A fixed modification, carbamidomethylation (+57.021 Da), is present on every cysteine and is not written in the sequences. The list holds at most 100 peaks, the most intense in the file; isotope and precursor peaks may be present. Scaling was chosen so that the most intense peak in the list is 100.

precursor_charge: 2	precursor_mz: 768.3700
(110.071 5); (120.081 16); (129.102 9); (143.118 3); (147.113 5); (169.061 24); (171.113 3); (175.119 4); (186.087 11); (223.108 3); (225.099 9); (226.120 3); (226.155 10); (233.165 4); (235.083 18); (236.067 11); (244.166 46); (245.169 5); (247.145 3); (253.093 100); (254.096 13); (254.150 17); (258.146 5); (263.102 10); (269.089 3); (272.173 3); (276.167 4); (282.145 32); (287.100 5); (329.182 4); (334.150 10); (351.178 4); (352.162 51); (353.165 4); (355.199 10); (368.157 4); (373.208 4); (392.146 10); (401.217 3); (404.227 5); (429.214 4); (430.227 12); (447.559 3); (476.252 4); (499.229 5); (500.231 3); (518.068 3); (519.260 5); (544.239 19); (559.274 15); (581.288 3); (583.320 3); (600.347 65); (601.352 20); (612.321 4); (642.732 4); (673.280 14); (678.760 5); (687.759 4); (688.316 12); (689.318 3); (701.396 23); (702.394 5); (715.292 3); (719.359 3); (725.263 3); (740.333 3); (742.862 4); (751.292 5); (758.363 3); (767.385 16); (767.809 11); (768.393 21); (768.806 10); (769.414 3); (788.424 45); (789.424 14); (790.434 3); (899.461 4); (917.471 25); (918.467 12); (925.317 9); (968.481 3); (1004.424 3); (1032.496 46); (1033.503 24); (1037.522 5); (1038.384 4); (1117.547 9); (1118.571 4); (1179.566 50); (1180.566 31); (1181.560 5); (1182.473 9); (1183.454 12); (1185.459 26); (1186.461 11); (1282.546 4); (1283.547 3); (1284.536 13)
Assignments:
| m/z | ion |
|---|---|
| 175.119 | y1+ |
| 276.167 | y2+ |
| 404.227 | y3+ |
| 600.347 | y5+ |
| 701.396 | y6+ |
| 788.424 | y7+ |
| 917.471 | y8+ |
| 1032.496 | y9+ |
| 1179.566 | y10+ |
| 583.320 | y5-NH3+ |
| 899.461 | y8-H2O+ |
| 169.061 | b2-H2O+ |
| 258.146 | int SGI |
| 329.182 | int VQT |
| 392.146 | int FDE |
| 120.081 | imm. F |
| 601.352 | y5+ isotope |
| 702.394 | y6+ isotope |
| 789.424 | y7+ isotope |
| 790.434 | y7+ 2nd isotope |
| 918.467 | y8+ isotope |
| 1033.503 | y9+ isotope |
| 1180.566 | y10+ isotope |
| 1181.560 | y10+ 2nd isotope |
Proposed peptide: (+42.01)-GSGIFDESTPVQTR
Match probability: 99%
Other contenders: -
PTMs: acetylation on the N-terminus | Theoretical neutral mass: 1534.7264 Da | Mass error: -0.6 ppm | Matched intensity: 38% | Neutral mass: 1534.725 Da | Stretches of unproven order: G1-I4, P10-V11

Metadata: Sampled organism(s): Homo sapiens. Protease for the digest: trypsin. Spectra were acquired by HCD fragmentation.